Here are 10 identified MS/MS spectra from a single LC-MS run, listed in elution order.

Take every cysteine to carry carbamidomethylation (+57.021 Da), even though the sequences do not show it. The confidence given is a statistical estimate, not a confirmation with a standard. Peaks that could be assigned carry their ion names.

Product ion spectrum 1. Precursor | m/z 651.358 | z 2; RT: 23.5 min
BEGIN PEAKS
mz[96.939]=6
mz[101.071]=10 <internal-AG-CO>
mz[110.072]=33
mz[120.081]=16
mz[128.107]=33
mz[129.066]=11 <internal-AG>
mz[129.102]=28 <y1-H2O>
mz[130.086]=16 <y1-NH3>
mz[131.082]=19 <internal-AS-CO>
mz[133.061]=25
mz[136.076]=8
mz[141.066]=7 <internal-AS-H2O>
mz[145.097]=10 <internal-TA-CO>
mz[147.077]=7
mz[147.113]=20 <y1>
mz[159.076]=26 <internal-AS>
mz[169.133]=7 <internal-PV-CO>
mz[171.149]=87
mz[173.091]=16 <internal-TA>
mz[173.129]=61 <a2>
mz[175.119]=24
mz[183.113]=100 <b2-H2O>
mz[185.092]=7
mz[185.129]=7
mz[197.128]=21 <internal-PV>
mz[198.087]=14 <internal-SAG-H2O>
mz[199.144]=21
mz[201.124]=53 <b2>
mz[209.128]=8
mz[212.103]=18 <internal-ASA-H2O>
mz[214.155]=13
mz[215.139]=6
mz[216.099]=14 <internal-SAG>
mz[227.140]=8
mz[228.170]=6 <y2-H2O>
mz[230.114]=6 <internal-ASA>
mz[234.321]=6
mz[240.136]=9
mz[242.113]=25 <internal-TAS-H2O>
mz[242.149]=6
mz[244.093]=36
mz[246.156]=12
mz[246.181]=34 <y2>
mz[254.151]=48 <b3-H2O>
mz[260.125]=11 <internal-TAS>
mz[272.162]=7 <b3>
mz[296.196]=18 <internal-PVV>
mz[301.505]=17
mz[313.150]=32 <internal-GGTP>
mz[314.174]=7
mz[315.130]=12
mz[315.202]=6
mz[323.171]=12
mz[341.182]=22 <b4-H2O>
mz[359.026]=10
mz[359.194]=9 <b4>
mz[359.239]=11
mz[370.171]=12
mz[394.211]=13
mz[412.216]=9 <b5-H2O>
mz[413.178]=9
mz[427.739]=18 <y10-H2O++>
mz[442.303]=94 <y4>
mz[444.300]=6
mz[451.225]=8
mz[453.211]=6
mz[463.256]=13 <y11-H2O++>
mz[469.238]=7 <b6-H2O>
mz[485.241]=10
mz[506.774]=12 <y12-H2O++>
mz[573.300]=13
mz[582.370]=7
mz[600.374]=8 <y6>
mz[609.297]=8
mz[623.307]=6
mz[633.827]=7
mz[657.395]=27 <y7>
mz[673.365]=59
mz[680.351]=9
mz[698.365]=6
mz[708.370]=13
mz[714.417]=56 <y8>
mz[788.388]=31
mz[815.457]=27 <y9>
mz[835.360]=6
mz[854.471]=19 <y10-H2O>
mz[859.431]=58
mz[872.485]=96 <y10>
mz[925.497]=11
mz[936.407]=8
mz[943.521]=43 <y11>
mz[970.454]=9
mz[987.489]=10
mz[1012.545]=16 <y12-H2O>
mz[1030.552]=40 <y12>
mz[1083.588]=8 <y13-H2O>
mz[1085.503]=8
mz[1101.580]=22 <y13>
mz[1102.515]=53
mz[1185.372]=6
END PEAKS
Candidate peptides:
* VTASAGTGGGTPVVK (0.99)
Modifications: none
Calculated mass: 1300.6987 Da
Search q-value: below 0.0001
Probable co-eluting peptide: VVNQADGQELAR, 2+, precursor 650.34. Ions: y1 175.119, b2 199.144, y2 246.156, y3 359.239, y6 673.365, y7 788.388, y8 859.431, y9 987.489

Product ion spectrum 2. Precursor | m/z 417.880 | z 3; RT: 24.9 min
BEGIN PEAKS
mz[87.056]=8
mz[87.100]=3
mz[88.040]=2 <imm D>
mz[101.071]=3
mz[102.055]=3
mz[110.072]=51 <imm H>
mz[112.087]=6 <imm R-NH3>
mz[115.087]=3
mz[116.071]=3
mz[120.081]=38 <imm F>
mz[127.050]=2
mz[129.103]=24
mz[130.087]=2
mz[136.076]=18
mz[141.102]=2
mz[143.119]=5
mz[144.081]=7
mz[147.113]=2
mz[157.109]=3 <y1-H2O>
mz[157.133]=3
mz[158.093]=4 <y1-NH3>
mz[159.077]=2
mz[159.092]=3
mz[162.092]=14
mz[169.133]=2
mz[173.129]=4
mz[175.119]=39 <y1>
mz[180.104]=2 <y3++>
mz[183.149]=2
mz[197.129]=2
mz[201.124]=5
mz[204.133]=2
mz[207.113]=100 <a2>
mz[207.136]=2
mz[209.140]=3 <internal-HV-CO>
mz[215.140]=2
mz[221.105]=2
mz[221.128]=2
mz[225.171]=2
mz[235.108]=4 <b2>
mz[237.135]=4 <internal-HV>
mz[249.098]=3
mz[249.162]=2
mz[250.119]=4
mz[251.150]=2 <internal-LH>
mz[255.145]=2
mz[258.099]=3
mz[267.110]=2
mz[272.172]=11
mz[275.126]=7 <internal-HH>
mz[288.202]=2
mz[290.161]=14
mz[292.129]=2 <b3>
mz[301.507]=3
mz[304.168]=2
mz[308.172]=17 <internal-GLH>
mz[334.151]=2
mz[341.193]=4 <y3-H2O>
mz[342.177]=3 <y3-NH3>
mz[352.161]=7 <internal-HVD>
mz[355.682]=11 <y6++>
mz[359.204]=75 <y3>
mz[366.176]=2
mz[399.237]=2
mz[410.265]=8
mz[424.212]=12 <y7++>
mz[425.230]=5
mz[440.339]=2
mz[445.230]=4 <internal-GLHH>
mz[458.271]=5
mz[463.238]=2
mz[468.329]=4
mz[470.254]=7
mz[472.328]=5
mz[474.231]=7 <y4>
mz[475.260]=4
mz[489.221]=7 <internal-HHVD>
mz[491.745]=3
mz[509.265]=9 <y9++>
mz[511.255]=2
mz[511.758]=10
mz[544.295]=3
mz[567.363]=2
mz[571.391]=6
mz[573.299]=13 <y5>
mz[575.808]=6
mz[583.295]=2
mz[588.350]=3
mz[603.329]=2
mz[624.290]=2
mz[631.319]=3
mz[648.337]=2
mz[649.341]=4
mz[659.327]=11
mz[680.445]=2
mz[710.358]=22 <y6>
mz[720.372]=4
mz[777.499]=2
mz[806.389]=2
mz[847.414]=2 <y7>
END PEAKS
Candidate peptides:
* SFGLHHVDPSR (0.98)
Modifications: none
Calculated mass: 1250.6156 Da
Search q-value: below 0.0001
Taxon: Streptomyces peucetius

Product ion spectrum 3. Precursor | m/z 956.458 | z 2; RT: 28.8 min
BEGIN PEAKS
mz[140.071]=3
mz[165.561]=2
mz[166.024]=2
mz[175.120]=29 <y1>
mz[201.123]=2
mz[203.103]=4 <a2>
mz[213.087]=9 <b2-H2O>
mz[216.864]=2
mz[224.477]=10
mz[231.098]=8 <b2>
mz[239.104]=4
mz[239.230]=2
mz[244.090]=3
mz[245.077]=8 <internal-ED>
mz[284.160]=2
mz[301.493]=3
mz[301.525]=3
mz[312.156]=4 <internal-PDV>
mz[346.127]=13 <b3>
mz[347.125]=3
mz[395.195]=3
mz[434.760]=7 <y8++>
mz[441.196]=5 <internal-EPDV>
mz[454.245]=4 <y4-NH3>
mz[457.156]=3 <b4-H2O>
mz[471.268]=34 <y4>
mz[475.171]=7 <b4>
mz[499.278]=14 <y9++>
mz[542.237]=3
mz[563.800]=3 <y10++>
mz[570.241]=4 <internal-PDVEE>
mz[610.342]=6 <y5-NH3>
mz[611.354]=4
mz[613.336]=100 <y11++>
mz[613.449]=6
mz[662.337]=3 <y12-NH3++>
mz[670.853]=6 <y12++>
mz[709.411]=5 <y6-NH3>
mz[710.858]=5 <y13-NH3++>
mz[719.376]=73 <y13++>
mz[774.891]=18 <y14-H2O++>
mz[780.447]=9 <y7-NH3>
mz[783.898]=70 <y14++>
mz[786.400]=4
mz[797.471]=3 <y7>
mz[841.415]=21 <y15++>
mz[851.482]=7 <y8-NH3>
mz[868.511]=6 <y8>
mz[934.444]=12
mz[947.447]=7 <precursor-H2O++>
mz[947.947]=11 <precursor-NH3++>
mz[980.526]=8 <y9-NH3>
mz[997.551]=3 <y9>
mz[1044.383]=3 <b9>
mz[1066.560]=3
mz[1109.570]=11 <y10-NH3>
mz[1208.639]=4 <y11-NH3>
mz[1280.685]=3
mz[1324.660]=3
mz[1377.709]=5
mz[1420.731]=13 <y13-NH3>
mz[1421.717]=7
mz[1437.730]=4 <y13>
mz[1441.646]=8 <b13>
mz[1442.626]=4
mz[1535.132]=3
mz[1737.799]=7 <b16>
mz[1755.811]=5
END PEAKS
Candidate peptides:
* TEDEPDVEEAAVRPAQR (0.99)
Modifications: none
Calculated mass: 1910.8970 Da
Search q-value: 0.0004

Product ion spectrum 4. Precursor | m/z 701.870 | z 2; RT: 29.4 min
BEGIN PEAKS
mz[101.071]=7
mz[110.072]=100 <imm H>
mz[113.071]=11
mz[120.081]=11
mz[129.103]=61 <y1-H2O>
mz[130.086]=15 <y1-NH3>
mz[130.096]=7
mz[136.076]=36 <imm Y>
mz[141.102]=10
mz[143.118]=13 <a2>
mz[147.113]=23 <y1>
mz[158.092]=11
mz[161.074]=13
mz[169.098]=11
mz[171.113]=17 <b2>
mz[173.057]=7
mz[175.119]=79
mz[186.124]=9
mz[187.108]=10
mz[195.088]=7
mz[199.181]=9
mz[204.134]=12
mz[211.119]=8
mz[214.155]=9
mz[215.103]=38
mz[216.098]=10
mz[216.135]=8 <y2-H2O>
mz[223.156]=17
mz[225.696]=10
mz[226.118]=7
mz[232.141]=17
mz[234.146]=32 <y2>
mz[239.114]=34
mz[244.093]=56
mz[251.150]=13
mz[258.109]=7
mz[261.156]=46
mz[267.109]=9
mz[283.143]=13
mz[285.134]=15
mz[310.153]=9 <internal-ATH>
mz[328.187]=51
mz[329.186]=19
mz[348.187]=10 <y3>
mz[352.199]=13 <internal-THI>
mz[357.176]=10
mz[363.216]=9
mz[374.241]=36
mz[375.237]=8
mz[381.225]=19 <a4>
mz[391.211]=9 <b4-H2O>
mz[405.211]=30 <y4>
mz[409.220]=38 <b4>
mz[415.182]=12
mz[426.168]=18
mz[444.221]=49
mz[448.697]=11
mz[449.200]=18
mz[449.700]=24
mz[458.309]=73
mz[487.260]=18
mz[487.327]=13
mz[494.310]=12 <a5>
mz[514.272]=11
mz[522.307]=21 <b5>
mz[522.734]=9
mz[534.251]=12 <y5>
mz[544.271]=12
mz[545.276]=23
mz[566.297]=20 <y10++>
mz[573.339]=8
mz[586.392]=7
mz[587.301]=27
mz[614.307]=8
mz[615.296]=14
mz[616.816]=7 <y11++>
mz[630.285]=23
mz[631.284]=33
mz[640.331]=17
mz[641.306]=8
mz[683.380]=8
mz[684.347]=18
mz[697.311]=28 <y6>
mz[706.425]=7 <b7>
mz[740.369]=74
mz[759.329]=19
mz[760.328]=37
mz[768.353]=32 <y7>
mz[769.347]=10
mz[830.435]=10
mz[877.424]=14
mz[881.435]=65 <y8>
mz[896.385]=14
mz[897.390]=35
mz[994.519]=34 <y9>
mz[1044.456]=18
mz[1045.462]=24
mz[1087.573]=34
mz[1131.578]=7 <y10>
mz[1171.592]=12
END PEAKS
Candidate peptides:
* VATHILAYEGNSK (0.99)
Modifications: none
Calculated mass: 1401.7252 Da
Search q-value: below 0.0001
Probable co-eluting peptide: GDALFHEGEPGDR, 2+, precursor 700.32. Ions: b2 173.057, y1 175.119, b3 244.093, b4 357.176, y4 444.221, y6 630.285, b6 641.306, y7 759.329, y8 896.385

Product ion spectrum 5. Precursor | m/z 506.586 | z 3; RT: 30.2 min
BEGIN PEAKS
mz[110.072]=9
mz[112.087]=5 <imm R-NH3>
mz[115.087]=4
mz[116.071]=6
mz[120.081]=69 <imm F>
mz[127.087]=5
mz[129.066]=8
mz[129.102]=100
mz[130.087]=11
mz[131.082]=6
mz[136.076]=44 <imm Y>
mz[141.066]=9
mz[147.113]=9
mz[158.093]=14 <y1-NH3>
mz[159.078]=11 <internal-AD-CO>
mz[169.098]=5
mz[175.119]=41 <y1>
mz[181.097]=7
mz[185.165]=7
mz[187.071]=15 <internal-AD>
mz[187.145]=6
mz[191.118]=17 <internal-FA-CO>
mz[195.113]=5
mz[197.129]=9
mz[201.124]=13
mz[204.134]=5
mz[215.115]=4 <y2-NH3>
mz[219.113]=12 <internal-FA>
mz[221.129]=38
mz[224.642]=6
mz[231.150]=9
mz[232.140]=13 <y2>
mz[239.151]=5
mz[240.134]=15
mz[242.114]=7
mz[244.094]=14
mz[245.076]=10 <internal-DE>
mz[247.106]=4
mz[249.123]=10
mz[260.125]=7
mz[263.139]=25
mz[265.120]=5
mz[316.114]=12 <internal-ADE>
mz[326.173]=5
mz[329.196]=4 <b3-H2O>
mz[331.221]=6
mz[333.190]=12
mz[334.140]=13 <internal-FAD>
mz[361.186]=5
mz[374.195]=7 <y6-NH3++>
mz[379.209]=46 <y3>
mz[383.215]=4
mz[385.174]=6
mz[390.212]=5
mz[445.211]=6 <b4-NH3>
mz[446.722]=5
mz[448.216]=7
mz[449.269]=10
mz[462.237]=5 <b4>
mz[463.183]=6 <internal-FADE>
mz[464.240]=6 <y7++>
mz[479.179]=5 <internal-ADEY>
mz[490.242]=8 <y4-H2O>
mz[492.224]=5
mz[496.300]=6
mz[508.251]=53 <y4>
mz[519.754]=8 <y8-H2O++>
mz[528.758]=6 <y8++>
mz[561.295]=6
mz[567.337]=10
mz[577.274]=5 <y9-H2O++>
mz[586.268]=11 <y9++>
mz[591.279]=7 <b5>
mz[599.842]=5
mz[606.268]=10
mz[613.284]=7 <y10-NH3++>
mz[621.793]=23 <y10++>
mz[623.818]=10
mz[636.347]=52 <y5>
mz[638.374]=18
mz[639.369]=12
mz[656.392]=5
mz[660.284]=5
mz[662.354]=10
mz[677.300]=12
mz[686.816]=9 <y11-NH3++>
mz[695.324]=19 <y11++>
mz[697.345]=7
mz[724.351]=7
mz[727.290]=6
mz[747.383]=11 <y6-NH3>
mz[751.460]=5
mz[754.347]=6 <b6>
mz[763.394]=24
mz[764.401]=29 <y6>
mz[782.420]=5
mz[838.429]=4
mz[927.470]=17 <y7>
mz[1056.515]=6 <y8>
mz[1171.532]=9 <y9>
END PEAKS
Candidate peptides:
* KFADEYQKEFGR (0.99)
Modifications: none
Calculated mass: 1516.7310 Da
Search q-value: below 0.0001

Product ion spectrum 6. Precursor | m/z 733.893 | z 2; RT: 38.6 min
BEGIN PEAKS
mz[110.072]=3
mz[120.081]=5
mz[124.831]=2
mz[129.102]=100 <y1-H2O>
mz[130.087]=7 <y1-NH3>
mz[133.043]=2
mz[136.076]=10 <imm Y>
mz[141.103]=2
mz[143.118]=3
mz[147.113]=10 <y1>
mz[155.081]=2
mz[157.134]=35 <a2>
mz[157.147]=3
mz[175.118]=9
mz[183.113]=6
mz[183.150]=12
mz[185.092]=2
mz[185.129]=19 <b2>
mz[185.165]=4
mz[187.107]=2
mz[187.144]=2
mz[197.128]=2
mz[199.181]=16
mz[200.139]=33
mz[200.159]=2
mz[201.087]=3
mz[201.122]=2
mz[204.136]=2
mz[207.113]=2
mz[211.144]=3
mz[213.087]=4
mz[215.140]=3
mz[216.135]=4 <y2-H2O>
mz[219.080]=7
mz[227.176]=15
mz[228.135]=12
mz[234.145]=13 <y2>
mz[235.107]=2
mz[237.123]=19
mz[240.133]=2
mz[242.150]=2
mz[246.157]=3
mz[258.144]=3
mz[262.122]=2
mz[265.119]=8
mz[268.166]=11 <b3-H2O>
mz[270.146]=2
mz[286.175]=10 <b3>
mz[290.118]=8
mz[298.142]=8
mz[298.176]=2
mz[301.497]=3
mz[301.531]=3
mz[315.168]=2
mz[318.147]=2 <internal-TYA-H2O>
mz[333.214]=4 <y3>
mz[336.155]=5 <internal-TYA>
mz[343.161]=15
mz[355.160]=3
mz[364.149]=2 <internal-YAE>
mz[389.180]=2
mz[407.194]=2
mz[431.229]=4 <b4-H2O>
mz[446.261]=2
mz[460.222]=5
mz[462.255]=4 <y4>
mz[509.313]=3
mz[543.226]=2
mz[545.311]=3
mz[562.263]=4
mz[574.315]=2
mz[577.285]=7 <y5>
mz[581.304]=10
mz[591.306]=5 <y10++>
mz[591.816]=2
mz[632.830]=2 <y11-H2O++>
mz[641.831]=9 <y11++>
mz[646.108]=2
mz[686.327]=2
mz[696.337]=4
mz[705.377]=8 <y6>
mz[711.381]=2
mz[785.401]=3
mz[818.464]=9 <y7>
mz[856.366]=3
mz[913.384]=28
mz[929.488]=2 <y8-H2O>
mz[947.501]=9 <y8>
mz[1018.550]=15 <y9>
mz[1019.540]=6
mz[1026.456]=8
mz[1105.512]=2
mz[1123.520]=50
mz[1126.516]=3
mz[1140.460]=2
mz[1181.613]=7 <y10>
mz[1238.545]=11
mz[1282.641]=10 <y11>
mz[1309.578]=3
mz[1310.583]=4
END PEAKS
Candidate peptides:
* AITYAELKDEVSK (0.99)
Modifications: none
Calculated mass: 1465.7664 Da
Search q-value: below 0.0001

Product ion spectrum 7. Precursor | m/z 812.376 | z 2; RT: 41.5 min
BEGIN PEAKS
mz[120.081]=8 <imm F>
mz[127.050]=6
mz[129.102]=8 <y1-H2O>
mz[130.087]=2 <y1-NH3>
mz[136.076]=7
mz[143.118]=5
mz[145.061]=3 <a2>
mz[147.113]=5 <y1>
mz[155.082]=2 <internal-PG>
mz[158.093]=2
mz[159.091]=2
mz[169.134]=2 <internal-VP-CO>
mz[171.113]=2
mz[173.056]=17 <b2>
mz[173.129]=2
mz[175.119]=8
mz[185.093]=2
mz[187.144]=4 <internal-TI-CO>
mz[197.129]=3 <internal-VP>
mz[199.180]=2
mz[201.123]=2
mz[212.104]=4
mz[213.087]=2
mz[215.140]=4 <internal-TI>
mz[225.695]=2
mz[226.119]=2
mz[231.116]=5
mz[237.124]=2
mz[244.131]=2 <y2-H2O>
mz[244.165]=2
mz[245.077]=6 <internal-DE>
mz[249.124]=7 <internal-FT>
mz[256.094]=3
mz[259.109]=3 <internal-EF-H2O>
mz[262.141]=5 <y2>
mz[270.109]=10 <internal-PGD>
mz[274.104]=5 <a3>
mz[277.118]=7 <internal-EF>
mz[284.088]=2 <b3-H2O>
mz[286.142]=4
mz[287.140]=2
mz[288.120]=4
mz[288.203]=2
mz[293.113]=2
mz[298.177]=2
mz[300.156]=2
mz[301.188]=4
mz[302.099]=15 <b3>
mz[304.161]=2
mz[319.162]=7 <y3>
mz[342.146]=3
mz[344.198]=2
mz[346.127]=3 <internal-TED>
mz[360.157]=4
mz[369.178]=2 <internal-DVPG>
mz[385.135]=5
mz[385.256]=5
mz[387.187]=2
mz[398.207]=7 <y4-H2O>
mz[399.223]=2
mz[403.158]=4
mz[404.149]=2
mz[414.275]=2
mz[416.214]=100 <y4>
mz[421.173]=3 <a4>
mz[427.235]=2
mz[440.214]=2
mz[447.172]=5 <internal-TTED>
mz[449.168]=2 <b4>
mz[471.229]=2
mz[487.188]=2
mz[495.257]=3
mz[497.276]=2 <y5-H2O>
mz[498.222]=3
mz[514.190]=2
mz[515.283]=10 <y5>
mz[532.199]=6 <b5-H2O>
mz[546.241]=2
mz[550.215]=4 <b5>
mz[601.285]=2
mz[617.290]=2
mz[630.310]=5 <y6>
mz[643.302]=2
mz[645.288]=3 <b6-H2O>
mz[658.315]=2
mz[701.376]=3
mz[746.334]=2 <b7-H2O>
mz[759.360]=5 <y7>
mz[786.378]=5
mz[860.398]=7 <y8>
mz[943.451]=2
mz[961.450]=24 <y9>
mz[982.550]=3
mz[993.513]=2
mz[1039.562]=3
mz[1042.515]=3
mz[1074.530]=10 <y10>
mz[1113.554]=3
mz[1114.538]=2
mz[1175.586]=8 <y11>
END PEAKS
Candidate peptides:
* GDEFTITTEDVPGDK (0.99)
Modifications: none
Calculated mass: 1622.7312 Da
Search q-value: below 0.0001

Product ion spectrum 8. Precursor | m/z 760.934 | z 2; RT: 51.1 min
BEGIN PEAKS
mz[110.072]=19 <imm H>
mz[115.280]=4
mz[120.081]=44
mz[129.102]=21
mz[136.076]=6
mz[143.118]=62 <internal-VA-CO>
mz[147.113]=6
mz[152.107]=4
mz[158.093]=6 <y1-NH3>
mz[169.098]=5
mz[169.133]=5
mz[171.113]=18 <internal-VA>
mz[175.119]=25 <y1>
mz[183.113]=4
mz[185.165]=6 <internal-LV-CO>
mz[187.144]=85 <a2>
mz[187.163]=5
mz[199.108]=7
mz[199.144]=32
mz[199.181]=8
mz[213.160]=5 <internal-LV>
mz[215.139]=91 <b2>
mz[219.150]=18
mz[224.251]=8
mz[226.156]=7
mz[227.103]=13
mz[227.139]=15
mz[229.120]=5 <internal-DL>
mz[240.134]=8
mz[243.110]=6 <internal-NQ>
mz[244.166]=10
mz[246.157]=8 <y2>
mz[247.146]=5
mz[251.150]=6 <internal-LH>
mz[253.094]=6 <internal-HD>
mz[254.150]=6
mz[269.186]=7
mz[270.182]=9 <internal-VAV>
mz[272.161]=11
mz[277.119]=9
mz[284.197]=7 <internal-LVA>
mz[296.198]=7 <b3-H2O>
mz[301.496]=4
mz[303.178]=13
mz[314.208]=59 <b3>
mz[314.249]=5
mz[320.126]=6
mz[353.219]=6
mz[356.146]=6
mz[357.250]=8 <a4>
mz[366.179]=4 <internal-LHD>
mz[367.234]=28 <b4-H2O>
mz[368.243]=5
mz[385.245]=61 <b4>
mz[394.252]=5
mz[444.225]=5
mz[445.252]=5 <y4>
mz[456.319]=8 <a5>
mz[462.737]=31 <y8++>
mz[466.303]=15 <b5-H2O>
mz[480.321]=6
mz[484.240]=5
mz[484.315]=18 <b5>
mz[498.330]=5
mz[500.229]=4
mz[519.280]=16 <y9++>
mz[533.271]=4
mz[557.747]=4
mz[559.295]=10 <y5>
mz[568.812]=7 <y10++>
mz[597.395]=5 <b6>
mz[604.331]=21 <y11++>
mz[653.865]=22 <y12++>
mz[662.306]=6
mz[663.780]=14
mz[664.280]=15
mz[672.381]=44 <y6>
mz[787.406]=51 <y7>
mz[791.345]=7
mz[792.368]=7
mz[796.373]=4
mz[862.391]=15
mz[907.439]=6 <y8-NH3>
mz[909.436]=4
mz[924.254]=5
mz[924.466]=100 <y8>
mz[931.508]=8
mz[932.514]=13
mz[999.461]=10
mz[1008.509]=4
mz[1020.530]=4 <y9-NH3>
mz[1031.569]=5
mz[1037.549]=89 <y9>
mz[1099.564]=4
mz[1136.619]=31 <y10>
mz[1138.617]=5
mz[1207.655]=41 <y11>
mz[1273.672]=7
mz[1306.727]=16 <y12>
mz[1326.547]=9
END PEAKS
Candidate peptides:
* TLVAVLHDLNQAAR (0.99)
Modifications: none
Calculated mass: 1519.8471 Da
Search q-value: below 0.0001
Taxon: Streptomyces peucetius

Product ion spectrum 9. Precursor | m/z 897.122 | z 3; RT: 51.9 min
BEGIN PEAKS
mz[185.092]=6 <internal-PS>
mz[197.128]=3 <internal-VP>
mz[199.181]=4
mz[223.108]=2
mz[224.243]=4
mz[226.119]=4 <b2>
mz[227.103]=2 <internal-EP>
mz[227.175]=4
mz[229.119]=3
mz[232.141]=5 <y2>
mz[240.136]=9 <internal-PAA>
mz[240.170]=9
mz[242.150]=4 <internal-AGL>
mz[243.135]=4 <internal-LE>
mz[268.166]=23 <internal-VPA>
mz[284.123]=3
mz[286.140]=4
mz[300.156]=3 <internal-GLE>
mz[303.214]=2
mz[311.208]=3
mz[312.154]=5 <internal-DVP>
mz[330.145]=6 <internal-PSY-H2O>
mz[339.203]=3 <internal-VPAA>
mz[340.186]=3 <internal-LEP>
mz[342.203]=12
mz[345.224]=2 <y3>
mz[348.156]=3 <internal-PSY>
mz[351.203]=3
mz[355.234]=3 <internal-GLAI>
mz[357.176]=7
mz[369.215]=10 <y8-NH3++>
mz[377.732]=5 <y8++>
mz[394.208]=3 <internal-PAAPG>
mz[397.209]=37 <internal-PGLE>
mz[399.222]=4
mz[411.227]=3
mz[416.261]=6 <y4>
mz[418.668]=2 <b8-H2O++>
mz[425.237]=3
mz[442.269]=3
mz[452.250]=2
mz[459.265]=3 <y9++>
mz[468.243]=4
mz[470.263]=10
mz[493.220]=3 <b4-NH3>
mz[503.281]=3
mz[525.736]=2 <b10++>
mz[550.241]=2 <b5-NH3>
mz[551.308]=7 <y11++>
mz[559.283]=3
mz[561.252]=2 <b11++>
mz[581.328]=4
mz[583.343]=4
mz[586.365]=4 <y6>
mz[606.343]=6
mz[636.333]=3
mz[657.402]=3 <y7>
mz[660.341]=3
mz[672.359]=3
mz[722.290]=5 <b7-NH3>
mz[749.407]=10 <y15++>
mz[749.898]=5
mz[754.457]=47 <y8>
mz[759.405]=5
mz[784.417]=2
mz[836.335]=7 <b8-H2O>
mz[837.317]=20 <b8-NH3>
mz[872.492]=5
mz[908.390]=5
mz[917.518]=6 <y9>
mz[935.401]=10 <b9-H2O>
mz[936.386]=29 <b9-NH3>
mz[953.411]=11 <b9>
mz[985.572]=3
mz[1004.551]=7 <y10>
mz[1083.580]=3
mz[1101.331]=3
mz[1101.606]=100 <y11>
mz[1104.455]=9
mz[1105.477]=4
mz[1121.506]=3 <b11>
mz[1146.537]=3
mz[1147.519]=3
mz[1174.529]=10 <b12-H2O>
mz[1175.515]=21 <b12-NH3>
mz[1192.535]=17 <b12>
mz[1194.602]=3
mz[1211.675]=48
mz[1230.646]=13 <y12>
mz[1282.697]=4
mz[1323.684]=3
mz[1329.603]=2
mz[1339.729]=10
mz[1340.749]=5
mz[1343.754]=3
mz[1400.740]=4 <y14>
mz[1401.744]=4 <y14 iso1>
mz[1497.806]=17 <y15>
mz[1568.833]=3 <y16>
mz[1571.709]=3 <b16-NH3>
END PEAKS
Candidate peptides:
* QPFHGGDDVPAAPGLEPSYPAGLAIGR (0.99)
Modifications: none
Calculated mass: 2688.3296 Da
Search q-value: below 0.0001

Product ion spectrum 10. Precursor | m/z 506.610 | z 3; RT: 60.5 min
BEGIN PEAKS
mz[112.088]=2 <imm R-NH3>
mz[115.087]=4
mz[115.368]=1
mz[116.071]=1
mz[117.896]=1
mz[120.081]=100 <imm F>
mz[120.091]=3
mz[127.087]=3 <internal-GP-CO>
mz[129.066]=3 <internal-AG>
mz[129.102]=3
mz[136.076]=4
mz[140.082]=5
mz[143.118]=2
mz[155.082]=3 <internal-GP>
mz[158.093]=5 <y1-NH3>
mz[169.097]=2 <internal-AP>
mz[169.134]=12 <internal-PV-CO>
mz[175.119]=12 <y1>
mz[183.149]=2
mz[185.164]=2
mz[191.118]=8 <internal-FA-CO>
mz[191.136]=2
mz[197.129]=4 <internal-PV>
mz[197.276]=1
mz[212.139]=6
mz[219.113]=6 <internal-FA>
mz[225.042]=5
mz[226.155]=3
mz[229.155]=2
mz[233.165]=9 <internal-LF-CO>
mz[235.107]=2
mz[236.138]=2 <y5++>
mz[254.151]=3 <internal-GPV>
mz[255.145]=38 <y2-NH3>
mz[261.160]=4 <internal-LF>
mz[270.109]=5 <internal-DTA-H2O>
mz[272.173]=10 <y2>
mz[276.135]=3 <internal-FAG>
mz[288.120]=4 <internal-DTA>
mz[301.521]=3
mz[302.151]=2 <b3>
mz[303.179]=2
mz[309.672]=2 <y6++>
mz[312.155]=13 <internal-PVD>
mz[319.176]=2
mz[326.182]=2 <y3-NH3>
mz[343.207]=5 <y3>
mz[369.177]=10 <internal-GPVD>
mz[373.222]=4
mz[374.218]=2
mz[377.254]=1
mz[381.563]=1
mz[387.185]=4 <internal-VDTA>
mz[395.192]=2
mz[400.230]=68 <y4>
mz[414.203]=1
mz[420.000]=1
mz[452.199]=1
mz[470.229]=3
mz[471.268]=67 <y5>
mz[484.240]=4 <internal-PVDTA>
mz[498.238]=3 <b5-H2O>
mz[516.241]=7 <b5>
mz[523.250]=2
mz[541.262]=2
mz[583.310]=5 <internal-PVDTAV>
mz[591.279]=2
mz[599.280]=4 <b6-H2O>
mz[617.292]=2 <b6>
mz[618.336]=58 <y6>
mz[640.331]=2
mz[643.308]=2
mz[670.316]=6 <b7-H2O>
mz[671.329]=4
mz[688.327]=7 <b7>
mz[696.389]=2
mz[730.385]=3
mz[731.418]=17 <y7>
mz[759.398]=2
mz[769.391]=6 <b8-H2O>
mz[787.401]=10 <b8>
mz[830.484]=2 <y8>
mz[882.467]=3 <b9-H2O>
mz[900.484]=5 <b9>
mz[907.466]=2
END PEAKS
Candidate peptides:
* FGPVDTAVLFAGAPR (0.99)
Modifications: none
Calculated mass: 1516.8038 Da
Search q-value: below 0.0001

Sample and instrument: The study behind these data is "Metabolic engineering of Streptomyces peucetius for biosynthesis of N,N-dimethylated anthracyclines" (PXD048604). The origin of the sample is Streptomyces peucetius subsp. caesius. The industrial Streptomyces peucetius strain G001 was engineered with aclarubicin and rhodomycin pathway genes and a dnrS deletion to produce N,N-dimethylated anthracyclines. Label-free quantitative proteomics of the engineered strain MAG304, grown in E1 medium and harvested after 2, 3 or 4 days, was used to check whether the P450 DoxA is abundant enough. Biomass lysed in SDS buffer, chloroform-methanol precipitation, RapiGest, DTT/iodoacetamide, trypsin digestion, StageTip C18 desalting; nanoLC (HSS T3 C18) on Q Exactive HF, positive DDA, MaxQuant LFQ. Digestion enzyme: trypsin. MS2 spectra: HCD, acquired on Q Exactive HF.